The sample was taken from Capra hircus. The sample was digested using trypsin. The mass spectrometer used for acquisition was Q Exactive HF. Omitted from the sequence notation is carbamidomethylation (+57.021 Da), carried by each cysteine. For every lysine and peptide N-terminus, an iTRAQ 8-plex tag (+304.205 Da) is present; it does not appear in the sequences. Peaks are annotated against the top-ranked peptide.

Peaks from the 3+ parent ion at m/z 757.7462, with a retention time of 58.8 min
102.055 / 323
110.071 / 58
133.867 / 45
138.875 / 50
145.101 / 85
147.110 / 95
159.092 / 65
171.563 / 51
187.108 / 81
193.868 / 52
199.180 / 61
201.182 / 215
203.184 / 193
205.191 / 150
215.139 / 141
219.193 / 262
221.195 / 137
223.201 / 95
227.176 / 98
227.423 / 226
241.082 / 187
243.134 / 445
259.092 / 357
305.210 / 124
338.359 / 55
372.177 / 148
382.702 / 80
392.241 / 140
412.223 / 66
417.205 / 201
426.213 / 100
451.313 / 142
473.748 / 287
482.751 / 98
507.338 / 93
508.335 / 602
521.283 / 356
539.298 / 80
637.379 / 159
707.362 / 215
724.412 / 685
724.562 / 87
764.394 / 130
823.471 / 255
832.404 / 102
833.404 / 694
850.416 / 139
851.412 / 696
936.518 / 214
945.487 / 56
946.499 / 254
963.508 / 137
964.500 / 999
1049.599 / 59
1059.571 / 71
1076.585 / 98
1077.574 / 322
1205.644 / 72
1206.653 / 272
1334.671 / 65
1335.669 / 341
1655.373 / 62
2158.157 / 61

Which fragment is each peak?
imm. E 102.06; imm. W 159.09; internal VS 187.11; internal LL-CO 199.18; internal LE-CO 215.14; internal LL 227.18; internal EE-H2O 241.08; internal LE 243.13; internal EE 259.09; whole tag 305.21; internal LEE 372.18; b1 392.24; y1 451.31; y2 508.34; b2 521.28; y3 637.38; b3 707.36; y4 724.41; b4 764.39; y5 823.47; b5-H2O 833.40; b5 851.41; b6-H2O 946.50; b6 964.50; b7-H2O 1059.57; b7 1077.57; b9 1335.67

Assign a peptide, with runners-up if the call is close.
1. SEWGSLLEELVSEGK (confidence 99%)

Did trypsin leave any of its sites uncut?
Missed cleavages: none.

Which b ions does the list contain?
b1, b2, b3, b4, b5, b6, b7 and b9.

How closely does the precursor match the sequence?
That is an error of -3.9 ppm, since the calculated m/z is 757.7491.

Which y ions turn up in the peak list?
y1, y2, y3, y4 and y5.